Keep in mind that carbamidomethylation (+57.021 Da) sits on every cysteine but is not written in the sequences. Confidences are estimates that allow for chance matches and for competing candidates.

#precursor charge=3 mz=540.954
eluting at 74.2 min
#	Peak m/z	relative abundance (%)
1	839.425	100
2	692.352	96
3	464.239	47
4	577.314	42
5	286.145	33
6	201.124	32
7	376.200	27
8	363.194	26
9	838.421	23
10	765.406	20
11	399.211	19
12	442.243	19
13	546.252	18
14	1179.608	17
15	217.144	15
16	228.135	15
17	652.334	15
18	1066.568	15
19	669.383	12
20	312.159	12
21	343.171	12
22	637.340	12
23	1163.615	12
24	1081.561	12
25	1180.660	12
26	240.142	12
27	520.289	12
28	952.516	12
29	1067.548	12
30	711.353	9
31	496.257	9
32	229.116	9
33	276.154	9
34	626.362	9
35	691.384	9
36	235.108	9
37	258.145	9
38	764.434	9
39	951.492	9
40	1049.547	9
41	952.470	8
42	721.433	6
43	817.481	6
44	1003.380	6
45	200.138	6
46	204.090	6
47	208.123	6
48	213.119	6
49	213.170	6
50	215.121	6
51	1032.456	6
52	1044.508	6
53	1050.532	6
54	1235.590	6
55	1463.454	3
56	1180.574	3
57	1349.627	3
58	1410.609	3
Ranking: {"GVGEVLNLFDITSEK": 0.99}
Modifications: none | Theoretical neutral mass: 1619.8407 Da | Intensity explained: 53% | Bond coverage: 10 of 14 | Observed mass: 1619.840 Da
Peak labels: int LN at 228.135, y2-H2O at 258.145, y2 at 276.154, int VGE at 286.145, b4 at 343.171, y3 at 363.194, y4 at 464.239, y5 at 577.314, b7-NH3 at 652.334, y6 at 692.352, b8-H2O at 764.434, b8-NH3 at 765.406, y7 at 839.425, y8 at 952.516, y9 at 1066.568, y10 at 1179.608

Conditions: Sample organism: Oncorhynchus mykiss. Posterior intestinal mucosa scraped, pooled from 3 fish, lysed in urea/thiourea/CHAPS buffer, FASP digestion with trypsin/Lys-C, iRT peptides spiked; microflow C18 LC on TripleTOF 5600+, information-dependent acquisition (Top-40) for library, SWATH for quantification. Sample conditions: material: posterior intestinal mucosa; treatment: Yersinia ruckeri biotype 2 (A7959-11) bath exposure; time: 3 days post exposure; extract: FASP tryptic digest. The sample was digested using trypsin. The peptides were measured on TripleTOF 5600.